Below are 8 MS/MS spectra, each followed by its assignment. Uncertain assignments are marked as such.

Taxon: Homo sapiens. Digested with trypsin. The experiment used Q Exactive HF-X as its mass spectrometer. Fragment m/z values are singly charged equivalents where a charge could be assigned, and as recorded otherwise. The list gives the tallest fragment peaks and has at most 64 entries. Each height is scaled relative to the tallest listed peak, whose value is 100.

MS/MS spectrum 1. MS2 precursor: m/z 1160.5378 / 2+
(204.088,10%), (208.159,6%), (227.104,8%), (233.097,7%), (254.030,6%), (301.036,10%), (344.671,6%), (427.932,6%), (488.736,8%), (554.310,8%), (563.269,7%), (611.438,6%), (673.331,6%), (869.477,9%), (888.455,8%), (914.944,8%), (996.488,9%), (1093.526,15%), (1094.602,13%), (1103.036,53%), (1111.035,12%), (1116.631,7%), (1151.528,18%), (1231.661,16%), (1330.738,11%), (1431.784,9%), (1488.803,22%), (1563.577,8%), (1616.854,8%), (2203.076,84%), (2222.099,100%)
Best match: ETFS(ph)SAEGTVDK(+4)DTTIMELR(+6)
Probability correct: 55%
Also possible: ET(ph)FSSAEGTVDK(+4)DTTIMELR(+6) 25%; ETFSS(ph)AEGTVDK(+4)DTTIMELR(+6) 10%
Measured neutral mass: 2319.061 Da
Ion assignments for the first candidate:
(204.088,10%) = n/a, (208.159,6%) = n/a, (227.104,8%) = n/a, (233.097,7%) = n/a, (254.030,6%) = n/a, (301.036,10%) = n/a, (344.671,6%) = n/a, (427.932,6%) = n/a, (488.736,8%) = n/a, (554.310,8%) = y4, (563.269,7%) = n/a, (611.438,6%) = n/a, (673.331,6%) = n/a, (869.477,9%) = y7, (888.455,8%) = y16++, (914.944,8%) = n/a, (996.488,9%) = y18-H3PO4++, (1093.526,15%) = n/a, (1094.602,13%) = n/a, (1103.036,53%) = n/a, (1111.035,12%) = n/a, (1116.631,7%) = y9, (1151.528,18%) = precursor-H2O++, (1231.661,16%) = y10, (1330.738,11%) = y11, (1431.784,9%) = y12, (1488.803,22%) = y13, (1563.577,8%) = n/a, (1616.854,8%) = n/a, (2203.076,84%) = n/a, (2222.099,100%) = n/a

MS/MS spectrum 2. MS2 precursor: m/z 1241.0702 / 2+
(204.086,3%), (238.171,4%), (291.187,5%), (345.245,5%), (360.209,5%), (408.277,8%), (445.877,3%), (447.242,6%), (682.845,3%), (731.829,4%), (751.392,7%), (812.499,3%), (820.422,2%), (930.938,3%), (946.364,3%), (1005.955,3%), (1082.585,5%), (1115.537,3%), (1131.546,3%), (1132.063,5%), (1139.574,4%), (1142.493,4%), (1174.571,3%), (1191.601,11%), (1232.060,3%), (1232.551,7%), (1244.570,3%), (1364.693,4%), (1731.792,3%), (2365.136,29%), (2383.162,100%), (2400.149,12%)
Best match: R(+6)QSS(ph)PSC(cam)GPVAETSSIGNGDGISK(+4)
Probability correct: 45%
Also possible: R(+6)QS(ph)SPSC(cam)GPVAETSSIGNGDGISK(+4) 35%; R(+6)QSSPS(ph)C(cam)GPVAETSSIGNGDGISK(+4) 5%
Measured neutral mass: 2480.126 Da
Ion assignments for the first candidate:
(204.086,3%) = n/a, (238.171,4%) = y2, (291.187,5%) = b2, (345.245,5%) = n/a, (360.209,5%) = b3-H2O, (408.277,8%) = y4, (445.877,3%) = n/a, (447.242,6%) = b4-H3PO4, (682.845,3%) = n/a, (731.829,4%) = n/a, (751.392,7%) = y8, (812.499,3%) = n/a, (820.422,2%) = n/a, (930.938,3%) = b19-H3PO4++, (946.364,3%) = b8, (1005.955,3%) = n/a, (1082.585,5%) = n/a, (1115.537,3%) = b11-H3PO4, (1131.546,3%) = n/a, (1132.063,5%) = n/a, (1139.574,4%) = y12, (1142.493,4%) = b10, (1174.571,3%) = n/a, (1191.601,11%) = n/a, (1232.060,3%) = precursor-H2O++, (1232.551,7%) = precursor-NH3++, (1244.570,3%) = b12-H3PO4, (1364.693,4%) = n/a, (1731.792,3%) = n/a, (2365.136,29%) = n/a, (2383.162,100%) = n/a, (2400.149,12%) = n/a

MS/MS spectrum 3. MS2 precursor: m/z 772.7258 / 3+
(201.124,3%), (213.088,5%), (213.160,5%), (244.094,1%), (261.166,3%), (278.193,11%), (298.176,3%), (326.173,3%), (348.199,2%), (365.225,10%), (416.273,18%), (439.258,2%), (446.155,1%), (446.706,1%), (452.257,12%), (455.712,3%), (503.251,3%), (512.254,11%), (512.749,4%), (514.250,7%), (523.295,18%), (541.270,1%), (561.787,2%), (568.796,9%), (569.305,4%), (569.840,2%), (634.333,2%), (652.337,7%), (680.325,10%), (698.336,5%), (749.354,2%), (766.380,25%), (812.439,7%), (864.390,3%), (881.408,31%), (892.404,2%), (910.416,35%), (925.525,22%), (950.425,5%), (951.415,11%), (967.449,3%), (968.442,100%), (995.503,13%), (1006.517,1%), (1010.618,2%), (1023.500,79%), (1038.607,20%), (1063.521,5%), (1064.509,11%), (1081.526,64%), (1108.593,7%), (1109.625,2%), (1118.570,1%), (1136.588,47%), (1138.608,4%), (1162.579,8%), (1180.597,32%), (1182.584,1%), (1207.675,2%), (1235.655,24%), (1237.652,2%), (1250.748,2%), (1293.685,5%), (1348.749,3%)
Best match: GR(+6)LT(ph)PSPDIIVLSDNEASSPR(+6)
Probability correct: 98%
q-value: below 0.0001
Measured neutral mass: 2315.156 Da
Ion assignments:
(201.124,3%) = int(LS), (213.088,5%) = int(PD), (213.160,5%) = int(IV), (244.094,1%) = int(NE), (261.166,3%) = y2-NH3, (278.193,11%) = y2, (298.176,3%) = n/a, (326.173,3%) = int(PDI), (348.199,2%) = y3-NH3, (365.225,10%) = y3, (416.273,18%) = b4-H3PO4, (439.258,2%) = int(PDII), (446.155,1%) = int(SDNE), (446.706,1%) = b8-H2O++, (452.257,12%) = y4, (455.712,3%) = b8++, (503.251,3%) = b9-H2O++, (512.254,11%) = b9++, (512.749,4%) = n/a, (514.250,7%) = b4, (523.295,18%) = y5, (541.270,1%) = y10++, (561.787,2%) = n/a, (568.796,9%) = b10++, (569.305,4%) = n/a, (569.840,2%) = n/a, (634.333,2%) = y6-H2O, (652.337,7%) = y6, (680.325,10%) = b6-H2O, (698.336,5%) = b6, (749.354,2%) = y7-NH3, (766.380,25%) = y7, (812.439,7%) = b8-H3PO4, (864.390,3%) = y8-NH3, (881.408,31%) = y8, (892.404,2%) = b8-H2O, (910.416,35%) = b8, (925.525,22%) = b9-H3PO4, (950.425,5%) = y9-H2O, (951.415,11%) = y9-NH3, (967.449,3%) = n/a, (968.442,100%) = y9, (995.503,13%) = a9, (1006.517,1%) = n/a, (1010.618,2%) = n/a, (1023.500,79%) = b9, (1038.607,20%) = b10-H3PO4, (1063.521,5%) = y10-H2O, (1064.509,11%) = y10-NH3, (1081.526,64%) = y10, (1108.593,7%) = a10, (1109.625,2%) = n/a, (1118.570,1%) = b10-H2O, (1136.588,47%) = b10, (1138.608,4%) = n/a, (1162.579,8%) = y11-H2O, (1180.597,32%) = y11, (1182.584,1%) = n/a, (1207.675,2%) = n/a, (1235.655,24%) = b11, (1237.652,2%) = n/a, (1250.748,2%) = n/a, (1293.685,5%) = y12, (1348.749,3%) = b12

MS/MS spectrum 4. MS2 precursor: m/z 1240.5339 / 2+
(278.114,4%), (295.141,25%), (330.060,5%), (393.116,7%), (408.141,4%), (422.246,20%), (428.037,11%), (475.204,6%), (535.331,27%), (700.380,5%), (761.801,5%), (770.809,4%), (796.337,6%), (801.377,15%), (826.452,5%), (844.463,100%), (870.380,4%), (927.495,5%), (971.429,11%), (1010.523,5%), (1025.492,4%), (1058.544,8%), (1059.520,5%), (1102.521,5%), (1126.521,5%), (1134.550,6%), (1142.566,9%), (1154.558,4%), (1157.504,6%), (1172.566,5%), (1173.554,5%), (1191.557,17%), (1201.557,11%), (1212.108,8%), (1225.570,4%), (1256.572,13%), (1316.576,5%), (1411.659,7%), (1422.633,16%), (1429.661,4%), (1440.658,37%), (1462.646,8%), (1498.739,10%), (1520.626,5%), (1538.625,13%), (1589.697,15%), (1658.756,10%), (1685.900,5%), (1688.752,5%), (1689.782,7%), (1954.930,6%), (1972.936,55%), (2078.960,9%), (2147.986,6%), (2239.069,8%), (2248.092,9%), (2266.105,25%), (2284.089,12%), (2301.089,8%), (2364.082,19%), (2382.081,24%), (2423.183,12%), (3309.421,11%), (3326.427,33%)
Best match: S(ph)FSTGSDLGHWVTT(ph)PPDIPGSR(+6)
Probability correct: 70%
Also possible: SFS(ph)TGSDLGHWVTT(ph)PPDIPGSR(+6) 10%; SFSTGS(ph)DLGHWVTT(ph)PPDIPGSR(+6) 5%
Measured neutral mass: 2479.053 Da
Ion assignments for the first candidate:
(278.114,4%) = n/a, (295.141,25%) = n/a, (330.060,5%) = n/a, (393.116,7%) = n/a, (408.141,4%) = n/a, (422.246,20%) = y4, (428.037,11%) = n/a, (475.204,6%) = n/a, (535.331,27%) = y5, (700.380,5%) = n/a, (761.801,5%) = n/a, (770.809,4%) = n/a, (796.337,6%) = n/a, (801.377,15%) = n/a, (826.452,5%) = y8-H2O, (844.463,100%) = y8, (870.380,4%) = n/a, (927.495,5%) = y9-H3PO4, (971.429,11%) = b10-H3PO4, (1010.523,5%) = n/a, (1025.492,4%) = y9, (1058.544,8%) = n/a, (1059.520,5%) = n/a, (1102.521,5%) = n/a, (1126.521,5%) = y10, (1134.550,6%) = n/a, (1142.566,9%) = n/a, (1154.558,4%) = n/a, (1157.504,6%) = b11-H3PO4, (1172.566,5%) = n/a, (1173.554,5%) = n/a, (1191.557,17%) = precursor-H3PO4++, (1201.557,11%) = n/a, (1212.108,8%) = n/a, (1225.570,4%) = n/a, (1256.572,13%) = b12-H3PO4, (1316.576,5%) = n/a, (1411.659,7%) = y12, (1422.633,16%) = n/a, (1429.661,4%) = n/a, (1440.658,37%) = n/a, (1462.646,8%) = n/a, (1498.739,10%) = n/a, (1520.626,5%) = n/a, (1538.625,13%) = b14-H3PO4, (1589.697,15%) = n/a, (1658.756,10%) = n/a, (1685.900,5%) = n/a, (1688.752,5%) = n/a, (1689.782,7%) = n/a, (1954.930,6%) = n/a, (1972.936,55%) = n/a, (2078.960,9%) = y19, (2147.986,6%) = y20-H2O, (2239.069,8%) = n/a, (2248.092,9%) = n/a, (2266.105,25%) = n/a, (2284.089,12%) = n/a, (2301.089,8%) = n/a, (2364.082,19%) = n/a, (2382.081,24%) = n/a, (2423.183,12%) = n/a, (3309.421,11%) = n/a, (3326.427,33%) = n/a

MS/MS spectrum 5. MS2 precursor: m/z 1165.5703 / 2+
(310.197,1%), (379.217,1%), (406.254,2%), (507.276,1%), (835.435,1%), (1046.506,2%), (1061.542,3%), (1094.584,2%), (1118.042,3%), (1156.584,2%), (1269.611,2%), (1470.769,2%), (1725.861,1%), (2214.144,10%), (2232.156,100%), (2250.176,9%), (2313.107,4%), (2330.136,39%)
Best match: R(+6)FS(ph)QGPTPAAAVPEGTAAEGAPR(+6)
Probability correct: 75%
Also possible: R(+6)FSQGPT(ph)PAAAVPEGTAAEGAPR(+6) 10%
Measured neutral mass: 2329.126 Da
Ion assignments for the first candidate:
(310.197,1%) = b2, (379.217,1%) = b3-H3PO4, (406.254,2%) = y4, (507.276,1%) = b4-H3PO4, (835.435,1%) = y9, (1046.506,2%) = n/a, (1061.542,3%) = y11, (1094.584,2%) = n/a, (1118.042,3%) = n/a, (1156.584,2%) = precursor-H2O++, (1269.611,2%) = b12, (1470.769,2%) = y16, (1725.861,1%) = y19, (2214.144,10%) = n/a, (2232.156,100%) = n/a, (2250.176,9%) = n/a, (2313.107,4%) = n/a, (2330.136,39%) = precursor

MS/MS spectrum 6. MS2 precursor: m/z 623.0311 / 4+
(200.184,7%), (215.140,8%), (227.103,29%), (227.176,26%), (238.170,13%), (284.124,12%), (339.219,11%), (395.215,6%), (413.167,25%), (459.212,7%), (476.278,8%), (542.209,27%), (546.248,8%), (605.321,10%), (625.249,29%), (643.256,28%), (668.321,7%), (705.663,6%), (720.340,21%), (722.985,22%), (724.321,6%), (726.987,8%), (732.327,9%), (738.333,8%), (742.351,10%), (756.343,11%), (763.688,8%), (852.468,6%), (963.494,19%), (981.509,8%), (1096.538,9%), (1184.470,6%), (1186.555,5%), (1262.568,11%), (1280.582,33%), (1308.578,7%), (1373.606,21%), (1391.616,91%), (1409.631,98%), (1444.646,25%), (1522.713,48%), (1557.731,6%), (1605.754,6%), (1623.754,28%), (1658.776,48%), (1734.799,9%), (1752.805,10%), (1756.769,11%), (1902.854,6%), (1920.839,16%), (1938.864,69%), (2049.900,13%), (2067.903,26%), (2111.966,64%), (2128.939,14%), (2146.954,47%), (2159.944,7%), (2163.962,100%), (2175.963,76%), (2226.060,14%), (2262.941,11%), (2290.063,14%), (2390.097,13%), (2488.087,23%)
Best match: LLPEGEETLES(ph)DDEK(+4)DEHTSK(+4)
Probability correct: 70%
Also possible: LLPEGEET(ph)LESDDEK(+4)DEHTSK(+4) 25%
Measured neutral mass: 2488.095 Da
Ion assignments for the first candidate:
(200.184,7%) = n/a, (215.140,8%) = n/a, (227.103,29%) = n/a, (227.176,26%) = b2, (238.170,13%) = y2, (284.124,12%) = int(PEG), (339.219,11%) = y3, (395.215,6%) = n/a, (413.167,25%) = int(PEGE), (459.212,7%) = n/a, (476.278,8%) = y4, (542.209,27%) = int(PEGEE), (546.248,8%) = n/a, (605.321,10%) = y5, (625.249,29%) = n/a, (643.256,28%) = int(PEGEET), (668.321,7%) = n/a, (705.663,6%) = n/a, (720.340,21%) = y6, (722.985,22%) = n/a, (724.321,6%) = n/a, (726.987,8%) = n/a, (732.327,9%) = n/a, (738.333,8%) = n/a, (742.351,10%) = n/a, (756.343,11%) = n/a, (763.688,8%) = n/a, (852.468,6%) = y7, (963.494,19%) = y8-H2O, (981.509,8%) = y8, (1096.538,9%) = y9, (1184.470,6%) = n/a, (1186.555,5%) = n/a, (1262.568,11%) = n/a, (1280.582,33%) = y11-H3PO4, (1308.578,7%) = n/a, (1373.606,21%) = n/a, (1391.616,91%) = n/a, (1409.631,98%) = y12-H3PO4, (1444.646,25%) = n/a, (1522.713,48%) = y13-H3PO4, (1557.731,6%) = n/a, (1605.754,6%) = n/a, (1623.754,28%) = y14-H3PO4, (1658.776,48%) = n/a, (1734.799,9%) = n/a, (1752.805,10%) = y15-H3PO4, (1756.769,11%) = n/a, (1902.854,6%) = n/a, (1920.839,16%) = n/a, (1938.864,69%) = y17-H3PO4, (2049.900,13%) = n/a, (2067.903,26%) = y18-H3PO4, (2111.966,64%) = n/a, (2128.939,14%) = n/a, (2146.954,47%) = n/a, (2159.944,7%) = n/a, (2163.962,100%) = n/a, (2175.963,76%) = n/a, (2226.060,14%) = n/a, (2262.941,11%) = y19, (2290.063,14%) = n/a, (2390.097,13%) = n/a, (2488.087,23%) = n/a

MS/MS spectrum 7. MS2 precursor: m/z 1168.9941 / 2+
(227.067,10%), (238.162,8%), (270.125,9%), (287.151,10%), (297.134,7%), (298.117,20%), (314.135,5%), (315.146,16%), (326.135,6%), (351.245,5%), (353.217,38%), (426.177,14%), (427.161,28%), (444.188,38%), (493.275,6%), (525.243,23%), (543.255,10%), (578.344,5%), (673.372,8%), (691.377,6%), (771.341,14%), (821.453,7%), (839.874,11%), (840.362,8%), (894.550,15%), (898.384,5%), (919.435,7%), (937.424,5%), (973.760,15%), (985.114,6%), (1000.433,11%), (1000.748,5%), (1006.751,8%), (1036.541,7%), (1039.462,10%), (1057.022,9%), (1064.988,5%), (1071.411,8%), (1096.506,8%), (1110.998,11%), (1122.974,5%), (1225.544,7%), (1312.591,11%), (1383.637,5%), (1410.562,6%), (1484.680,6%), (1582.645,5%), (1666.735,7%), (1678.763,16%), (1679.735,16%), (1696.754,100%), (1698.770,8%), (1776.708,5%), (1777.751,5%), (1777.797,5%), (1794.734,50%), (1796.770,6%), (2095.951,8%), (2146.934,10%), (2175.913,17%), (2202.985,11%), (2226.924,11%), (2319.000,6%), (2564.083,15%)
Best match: QWEVPDTASEC(cam)DSLNSS(ph)IGR(+6)
Probability correct: 45%
Also possible: QWEVPDTASEC(cam)DSLNS(ph)SIGR(+6) 35%; QWEVPDTASEC(cam)DS(ph)LNSSIGR(+6) 20%
Measured neutral mass: 2335.974 Da
Ion assignments for the first candidate:
(227.067,10%) = n/a, (238.162,8%) = y2, (270.125,9%) = n/a, (287.151,10%) = a2, (297.134,7%) = b2-H2O, (298.117,20%) = b2-NH3, (314.135,5%) = int(PDT), (315.146,16%) = b2, (326.135,6%) = n/a, (351.245,5%) = y3, (353.217,38%) = n/a, (426.177,14%) = b3-H2O, (427.161,28%) = b3-NH3, (444.188,38%) = b3, (493.275,6%) = n/a, (525.243,23%) = b4-H2O, (543.255,10%) = b4, (578.344,5%) = n/a, (673.372,8%) = n/a, (691.377,6%) = n/a, (771.341,14%) = n/a, (821.453,7%) = y8-H3PO4, (839.874,11%) = n/a, (840.362,8%) = n/a, (894.550,15%) = n/a, (898.384,5%) = n/a, (919.435,7%) = y8, (937.424,5%) = n/a, (973.760,15%) = n/a, (985.114,6%) = n/a, (1000.433,11%) = n/a, (1000.748,5%) = n/a, (1006.751,8%) = n/a, (1036.541,7%) = n/a, (1039.462,10%) = n/a, (1057.022,9%) = n/a, (1064.988,5%) = n/a, (1071.411,8%) = n/a, (1096.506,8%) = y10-H3PO4, (1110.998,11%) = n/a, (1122.974,5%) = n/a, (1225.544,7%) = y11-H3PO4, (1312.591,11%) = y12-H3PO4, (1383.637,5%) = y13-H3PO4, (1410.562,6%) = y12, (1484.680,6%) = y14-H3PO4, (1582.645,5%) = y14, (1666.735,7%) = n/a, (1678.763,16%) = n/a, (1679.735,16%) = n/a, (1696.754,100%) = y16-H3PO4, (1698.770,8%) = n/a, (1776.708,5%) = y16-H2O, (1777.751,5%) = n/a, (1777.797,5%) = n/a, (1794.734,50%) = y16, (1796.770,6%) = n/a, (2095.951,8%) = n/a, (2146.934,10%) = n/a, (2175.913,17%) = n/a, (2202.985,11%) = n/a, (2226.924,11%) = n/a, (2319.000,6%) = n/a, (2564.083,15%) = n/a

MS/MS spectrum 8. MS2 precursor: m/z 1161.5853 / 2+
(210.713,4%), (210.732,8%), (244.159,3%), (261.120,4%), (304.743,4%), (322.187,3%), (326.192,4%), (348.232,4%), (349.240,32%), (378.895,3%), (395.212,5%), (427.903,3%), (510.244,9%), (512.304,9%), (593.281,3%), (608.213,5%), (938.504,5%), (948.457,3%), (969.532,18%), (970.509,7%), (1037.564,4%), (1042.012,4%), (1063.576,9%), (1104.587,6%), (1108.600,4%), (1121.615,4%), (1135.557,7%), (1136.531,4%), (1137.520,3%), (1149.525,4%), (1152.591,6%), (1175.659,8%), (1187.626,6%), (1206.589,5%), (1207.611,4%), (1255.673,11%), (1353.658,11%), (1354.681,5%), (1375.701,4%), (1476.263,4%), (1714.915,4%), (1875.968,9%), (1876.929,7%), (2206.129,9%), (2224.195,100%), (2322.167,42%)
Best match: R(+6)YS(ph)DLTTLVAFPSSSVYPTK(+4)
Probability correct: 85%
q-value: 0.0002
Measured neutral mass: 2321.156 Da
Ion assignments:
(210.713,4%) = n/a, (210.732,8%) = n/a, (244.159,3%) = n/a, (261.120,4%) = n/a, (304.743,4%) = n/a, (322.187,3%) = n/a, (326.192,4%) = b2, (348.232,4%) = n/a, (349.240,32%) = y3, (378.895,3%) = n/a, (395.212,5%) = b3-H3PO4, (427.903,3%) = n/a, (510.244,9%) = b4-H3PO4, (512.304,9%) = y4, (593.281,3%) = n/a, (608.213,5%) = b4, (938.504,5%) = b8-H3PO4, (948.457,3%) = n/a, (969.532,18%) = y9, (970.509,7%) = n/a, (1037.564,4%) = b9-H3PO4, (1042.012,4%) = n/a, (1063.576,9%) = n/a, (1104.587,6%) = n/a, (1108.600,4%) = b10-H3PO4, (1121.615,4%) = n/a, (1135.557,7%) = b9, (1136.531,4%) = n/a, (1137.520,3%) = n/a, (1149.525,4%) = n/a, (1152.591,6%) = precursor-H2O++, (1175.659,8%) = n/a, (1187.626,6%) = y11, (1206.589,5%) = b10, (1207.611,4%) = n/a, (1255.673,11%) = b11-H3PO4, (1353.658,11%) = b11, (1354.681,5%) = n/a, (1375.701,4%) = n/a, (1476.263,4%) = n/a, (1714.915,4%) = n/a, (1875.968,9%) = b17-H3PO4, (1876.929,7%) = n/a, (2206.129,9%) = n/a, (2224.195,100%) = n/a, (2322.167,42%) = precursor